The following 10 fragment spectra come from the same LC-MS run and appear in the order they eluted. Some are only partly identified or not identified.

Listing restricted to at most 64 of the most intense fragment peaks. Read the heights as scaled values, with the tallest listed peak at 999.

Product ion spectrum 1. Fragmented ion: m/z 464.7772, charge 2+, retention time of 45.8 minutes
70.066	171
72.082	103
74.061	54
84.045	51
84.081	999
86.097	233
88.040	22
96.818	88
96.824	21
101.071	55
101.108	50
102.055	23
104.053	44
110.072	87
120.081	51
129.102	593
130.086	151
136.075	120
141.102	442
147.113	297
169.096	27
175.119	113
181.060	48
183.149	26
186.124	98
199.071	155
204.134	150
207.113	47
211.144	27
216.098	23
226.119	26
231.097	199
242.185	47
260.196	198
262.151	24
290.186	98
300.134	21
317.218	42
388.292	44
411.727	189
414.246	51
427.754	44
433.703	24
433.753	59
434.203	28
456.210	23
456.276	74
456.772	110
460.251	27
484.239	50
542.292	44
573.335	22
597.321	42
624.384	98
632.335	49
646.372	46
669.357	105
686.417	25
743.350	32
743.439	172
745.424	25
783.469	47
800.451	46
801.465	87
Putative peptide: [Carbamidomethyl]-KPGTVEIK
Match probability: 45%
Lower-ranked matches: K[Carbamidomethyl]PGTVEIK (15%)
The site of the modification is ambiguous.
Annotated peaks, assuming the first: {"70.066": "immonium P", "72.082": "immonium V", "74.061": "immonium T", "84.045": "immonium E-18", "84.081": "immonium K-17", "86.097": "immonium L/I", "101.108": "immonium K", "102.055": "immonium E", "129.102": "y1-18", "130.086": "y1-17", "147.113": "y1", "186.124": "b1", "242.185": "y2-18", "260.196": "y2", "262.151": "b5-17(2+)", "484.239": "internal-PGTVE", "597.321": "internal-PGTVEI", "646.372": "y6", "669.357": "b6"}

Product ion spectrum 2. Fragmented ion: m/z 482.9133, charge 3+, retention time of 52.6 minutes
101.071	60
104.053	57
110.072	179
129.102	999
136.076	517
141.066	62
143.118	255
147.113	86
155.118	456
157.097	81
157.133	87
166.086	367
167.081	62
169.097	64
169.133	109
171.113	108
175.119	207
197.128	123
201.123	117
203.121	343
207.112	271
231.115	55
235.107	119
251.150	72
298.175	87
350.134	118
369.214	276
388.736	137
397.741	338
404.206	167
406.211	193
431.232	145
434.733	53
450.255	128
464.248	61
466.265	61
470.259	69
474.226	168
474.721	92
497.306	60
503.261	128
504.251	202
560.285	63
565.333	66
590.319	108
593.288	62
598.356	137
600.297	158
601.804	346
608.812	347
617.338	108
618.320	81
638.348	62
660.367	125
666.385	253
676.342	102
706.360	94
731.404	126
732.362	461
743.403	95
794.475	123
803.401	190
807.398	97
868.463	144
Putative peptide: VMPNHHLS[Formyl]QTVR
Match probability: 55%
Lower-ranked matches: VMPNHHLSQT[Formyl]VR (35%)
The site of the modification is ambiguous.
Annotated peaks, assuming the first: {"101.071": "immonium Q", "104.053": "immonium M", "110.072": "immonium H", "175.119": "y1", "203.121": "a2", "231.115": "b2", "406.211": "y10(3+)", "434.733": "y7(2+)", "503.261": "y8(2+)", "560.285": "y9(2+)", "600.297": "y10-17(2+)", "608.812": "y10(2+)", "618.320": "y5", "731.404": "y6", "868.463": "y7"}

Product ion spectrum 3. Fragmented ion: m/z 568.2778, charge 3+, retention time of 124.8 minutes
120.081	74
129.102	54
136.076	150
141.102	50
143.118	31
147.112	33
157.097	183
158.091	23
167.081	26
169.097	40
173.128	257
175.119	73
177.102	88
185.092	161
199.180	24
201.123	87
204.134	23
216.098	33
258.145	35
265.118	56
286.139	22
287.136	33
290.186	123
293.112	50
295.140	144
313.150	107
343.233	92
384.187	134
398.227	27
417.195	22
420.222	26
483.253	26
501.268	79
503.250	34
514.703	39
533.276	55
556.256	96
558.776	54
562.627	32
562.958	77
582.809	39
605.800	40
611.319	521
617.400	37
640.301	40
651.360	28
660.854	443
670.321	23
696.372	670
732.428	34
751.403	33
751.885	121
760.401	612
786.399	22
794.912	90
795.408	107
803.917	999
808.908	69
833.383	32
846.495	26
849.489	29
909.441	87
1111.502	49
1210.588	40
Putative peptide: SLYETDDFDTALK[Carbamidomethyl]K
Match probability: 35%
Annotated peaks: {"120.081": "immonium F", "129.102": "y1-18", "136.076": "immonium Y", "147.112": "y1", "173.128": "a2", "201.123": "b2", "605.800": "y10(2+)", "617.400": "y5", "670.321": "y11(2+)", "732.428": "y6", "1210.588": "y10"}

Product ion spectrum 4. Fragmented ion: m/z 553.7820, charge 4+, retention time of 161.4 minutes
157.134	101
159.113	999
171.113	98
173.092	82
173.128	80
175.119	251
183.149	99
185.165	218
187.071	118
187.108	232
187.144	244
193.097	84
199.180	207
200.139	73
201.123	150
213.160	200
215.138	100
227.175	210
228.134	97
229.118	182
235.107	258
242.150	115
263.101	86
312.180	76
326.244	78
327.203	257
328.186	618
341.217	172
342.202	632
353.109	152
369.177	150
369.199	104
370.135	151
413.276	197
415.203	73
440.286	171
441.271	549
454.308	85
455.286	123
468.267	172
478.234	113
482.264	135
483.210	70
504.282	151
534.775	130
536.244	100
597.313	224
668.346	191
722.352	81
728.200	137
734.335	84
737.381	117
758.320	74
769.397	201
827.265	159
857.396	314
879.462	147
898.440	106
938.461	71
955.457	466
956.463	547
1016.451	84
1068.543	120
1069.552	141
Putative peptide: SVFIDHGMGVVIGETAEVGHR as its M+2 isotope
Match probability: 99%
Order not fixed by the main ion series: S1-V2, F3-V11
Annotated peaks: {"159.113": "a2", "175.119": "y1", "187.108": "b2", "312.180": "y2", "369.199": "y3", "468.267": "y4", "478.234": "y9(2+)", "534.775": "y10(2+)", "597.313": "y5", "668.346": "y6", "769.397": "y7", "898.440": "y8", "955.457": "y9", "956.463": "y9+i", "1068.543": "y10", "1069.552": "y10+i"}

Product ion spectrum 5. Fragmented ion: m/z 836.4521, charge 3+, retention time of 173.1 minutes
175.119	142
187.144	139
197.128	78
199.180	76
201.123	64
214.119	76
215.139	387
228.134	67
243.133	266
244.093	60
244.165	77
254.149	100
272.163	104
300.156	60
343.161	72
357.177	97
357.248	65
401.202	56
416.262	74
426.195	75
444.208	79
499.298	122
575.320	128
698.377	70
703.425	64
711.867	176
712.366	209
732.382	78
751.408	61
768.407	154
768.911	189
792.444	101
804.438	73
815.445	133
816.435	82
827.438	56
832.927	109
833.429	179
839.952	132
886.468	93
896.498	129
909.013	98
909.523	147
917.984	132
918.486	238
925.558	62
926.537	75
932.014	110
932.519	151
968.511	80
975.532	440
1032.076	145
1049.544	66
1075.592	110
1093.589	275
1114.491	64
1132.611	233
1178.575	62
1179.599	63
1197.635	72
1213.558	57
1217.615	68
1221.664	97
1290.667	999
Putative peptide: LENSLSAIAASEVKPTNTFTATLK as its M+1 isotope
Match probability: 90%
Order not fixed by the main ion series: L1-E2, S11-K14, P15-K24
Annotated peaks: {"215.139": "a2", "243.133": "b2", "254.149": "internal-LSA-18", "272.163": "internal-LSA", "357.177": "b3", "426.195": "b4-18", "444.208": "b4", "698.377": "b14-18(2+)", "768.911": "y14(2+)", "804.438": "y15(2+)", "839.952": "y16(2+)", "896.498": "y17(2+)", "932.014": "y18(2+)", "932.519": "y18(2+)+i", "975.532": "y19(2+)", "1032.076": "y20(2+)", "1075.592": "y21(2+)", "1093.589": "y10", "1132.611": "y22(2+)"}

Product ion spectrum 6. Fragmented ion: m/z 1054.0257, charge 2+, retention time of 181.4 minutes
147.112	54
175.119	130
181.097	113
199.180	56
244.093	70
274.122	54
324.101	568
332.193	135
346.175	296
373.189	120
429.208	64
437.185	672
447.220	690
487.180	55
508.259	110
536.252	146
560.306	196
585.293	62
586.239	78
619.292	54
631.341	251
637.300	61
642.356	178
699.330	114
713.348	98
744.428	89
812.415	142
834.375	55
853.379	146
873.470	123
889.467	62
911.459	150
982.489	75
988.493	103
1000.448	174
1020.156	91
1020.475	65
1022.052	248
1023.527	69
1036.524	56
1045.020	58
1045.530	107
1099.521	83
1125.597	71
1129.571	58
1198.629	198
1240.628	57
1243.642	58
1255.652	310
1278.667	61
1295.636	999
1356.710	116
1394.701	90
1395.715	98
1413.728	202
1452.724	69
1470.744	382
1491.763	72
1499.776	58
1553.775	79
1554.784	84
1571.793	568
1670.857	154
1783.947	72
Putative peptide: LIDQDQVPVVFGGW[Dioxidation]TSASR
Match probability: 35%
Annotated peaks: {"175.119": "y1", "199.180": "a2", "487.180": "internal-DQDQ", "585.293": "b5", "713.348": "b6", "812.415": "b7", "853.379": "y8", "1000.448": "y9", "1045.020": "precursor-18(2+)", "1045.530": "precursor-18(2+)+i", "1099.521": "y10", "1295.636": "y12", "1394.701": "y13", "1395.715": "y13+i"}

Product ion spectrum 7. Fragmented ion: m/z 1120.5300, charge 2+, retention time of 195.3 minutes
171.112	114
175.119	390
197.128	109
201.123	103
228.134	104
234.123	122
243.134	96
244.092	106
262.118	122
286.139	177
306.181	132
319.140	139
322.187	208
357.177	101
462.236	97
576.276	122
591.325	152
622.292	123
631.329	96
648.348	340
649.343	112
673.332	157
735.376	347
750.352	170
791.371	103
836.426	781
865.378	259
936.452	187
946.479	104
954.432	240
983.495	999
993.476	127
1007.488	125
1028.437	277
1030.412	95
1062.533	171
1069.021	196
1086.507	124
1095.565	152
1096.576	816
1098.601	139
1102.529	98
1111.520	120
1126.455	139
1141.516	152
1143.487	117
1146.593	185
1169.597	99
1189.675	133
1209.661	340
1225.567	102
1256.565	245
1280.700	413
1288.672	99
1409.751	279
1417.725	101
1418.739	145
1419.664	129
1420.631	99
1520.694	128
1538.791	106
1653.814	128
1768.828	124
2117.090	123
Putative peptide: GLDANDDEEALLFTSGPTFAR as its M+1 isotope
Match probability: 99%
Order not fixed by the main ion series: G1-L2, P17-A20
Annotated peaks: {"171.112": "b2", "175.119": "y1", "286.139": "b3", "357.177": "b4", "591.325": "y5", "648.348": "y6", "735.376": "y7", "836.426": "y8", "983.495": "y9", "1096.576": "y10", "1111.520": "precursor-17(2+)", "1126.455": "b11-17", "1143.487": "b11", "1209.661": "y11", "1256.565": "b12", "1280.700": "y12", "1409.751": "y13", "1538.791": "y14", "1653.814": "y15", "1768.828": "y16"}

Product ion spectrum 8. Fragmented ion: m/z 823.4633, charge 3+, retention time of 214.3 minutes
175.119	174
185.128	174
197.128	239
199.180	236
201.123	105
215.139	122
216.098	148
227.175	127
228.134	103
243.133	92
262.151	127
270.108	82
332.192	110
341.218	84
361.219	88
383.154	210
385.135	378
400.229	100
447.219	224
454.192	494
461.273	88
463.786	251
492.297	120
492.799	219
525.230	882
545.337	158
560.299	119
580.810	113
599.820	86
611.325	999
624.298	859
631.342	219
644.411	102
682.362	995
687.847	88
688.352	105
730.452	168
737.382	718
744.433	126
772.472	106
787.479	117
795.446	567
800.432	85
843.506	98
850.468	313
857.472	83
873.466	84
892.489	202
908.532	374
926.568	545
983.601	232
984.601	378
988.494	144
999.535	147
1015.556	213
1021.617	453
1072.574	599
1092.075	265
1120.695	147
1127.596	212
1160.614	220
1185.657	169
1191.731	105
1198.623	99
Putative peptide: LALPVTATVASGSLLGGDAQVALVSR as its M+2 isotope
Match probability: 90%
Order not fixed by the main ion series: L1-A2, L3-T8, V9-L14, G17-D18, A22-L23
Annotated peaks: {"175.119": "y1", "185.128": "b2", "262.151": "y2", "361.219": "y3", "545.337": "y5", "644.411": "y6", "772.472": "y7", "843.506": "y8", "850.468": "y18(2+)", "892.489": "y19-17(2+)", "1015.556": "y10", "1072.574": "y11", "1185.657": "y12"}

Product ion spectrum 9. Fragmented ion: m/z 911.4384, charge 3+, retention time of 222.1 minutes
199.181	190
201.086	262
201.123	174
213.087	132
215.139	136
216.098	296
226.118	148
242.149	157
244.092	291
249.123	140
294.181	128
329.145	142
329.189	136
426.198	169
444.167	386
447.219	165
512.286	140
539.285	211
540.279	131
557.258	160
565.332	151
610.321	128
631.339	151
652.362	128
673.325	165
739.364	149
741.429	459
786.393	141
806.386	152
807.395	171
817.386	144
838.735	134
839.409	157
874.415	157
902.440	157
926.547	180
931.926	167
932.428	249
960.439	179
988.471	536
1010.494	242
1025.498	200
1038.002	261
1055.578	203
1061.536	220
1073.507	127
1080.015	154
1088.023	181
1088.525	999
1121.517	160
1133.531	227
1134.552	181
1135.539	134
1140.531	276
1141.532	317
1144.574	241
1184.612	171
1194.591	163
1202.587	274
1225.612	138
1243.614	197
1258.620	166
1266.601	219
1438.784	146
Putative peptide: AEQDITVLDNPSNEEETFLFASIK plus a sodium ion in place of a proton (+21.982 Da), site not determined
Match probability: 90%
Annotated peaks: {"201.086": "b2", "201.123": "y4-17(2+)", "329.145": "b3", "444.167": "b4", "557.258": "b5", "565.332": "y5", "739.364": "b7-18", "806.386": "y14(2+)", "926.547": "y8", "931.926": "y16(2+)", "932.428": "y16(2+)+i", "988.471": "y17(2+)", "1038.002": "y18(2+)", "1055.578": "y9", "1080.015": "y19-17(2+)", "1088.525": "y19(2+)", "1121.517": "b10", "1184.612": "y10", "1202.587": "y21(2+)", "1266.601": "y22(2+)"}

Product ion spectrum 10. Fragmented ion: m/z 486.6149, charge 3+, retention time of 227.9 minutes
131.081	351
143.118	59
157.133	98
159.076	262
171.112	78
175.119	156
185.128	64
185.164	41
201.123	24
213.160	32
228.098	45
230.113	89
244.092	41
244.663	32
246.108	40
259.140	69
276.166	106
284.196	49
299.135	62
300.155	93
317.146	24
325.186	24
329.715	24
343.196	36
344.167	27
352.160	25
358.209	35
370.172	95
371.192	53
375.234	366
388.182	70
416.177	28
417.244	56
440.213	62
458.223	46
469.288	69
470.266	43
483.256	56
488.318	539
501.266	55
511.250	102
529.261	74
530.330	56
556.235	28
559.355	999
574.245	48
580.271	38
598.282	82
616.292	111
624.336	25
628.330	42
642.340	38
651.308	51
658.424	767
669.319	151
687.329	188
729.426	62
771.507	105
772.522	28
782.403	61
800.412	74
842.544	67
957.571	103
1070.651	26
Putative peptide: [Carbamidomethyl]-LEALAGSTVTLLGR
Match probability: 40%
Annotated peaks: {"143.118": "a1", "171.112": "b1", "175.119": "y1", "228.098": "internal-GST-18", "246.108": "internal-GST", "284.196": "internal-LLG", "300.155": "b2", "317.146": "internal-AGST", "329.715": "y6(2+)", "343.196": "a3", "371.192": "b3", "559.355": "y5", "658.424": "y6", "782.403": "b8-18", "800.412": "b8"}

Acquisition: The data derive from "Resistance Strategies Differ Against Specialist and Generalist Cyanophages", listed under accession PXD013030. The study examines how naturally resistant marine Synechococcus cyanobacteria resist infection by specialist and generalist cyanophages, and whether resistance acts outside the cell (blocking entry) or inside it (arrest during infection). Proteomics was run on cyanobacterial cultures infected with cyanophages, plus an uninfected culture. Sample details: organism: Synechococcus; treatment: cyanophage infection. The peptides result from digestion with trypsin. Run on Q Exactive, fragmented with HCD.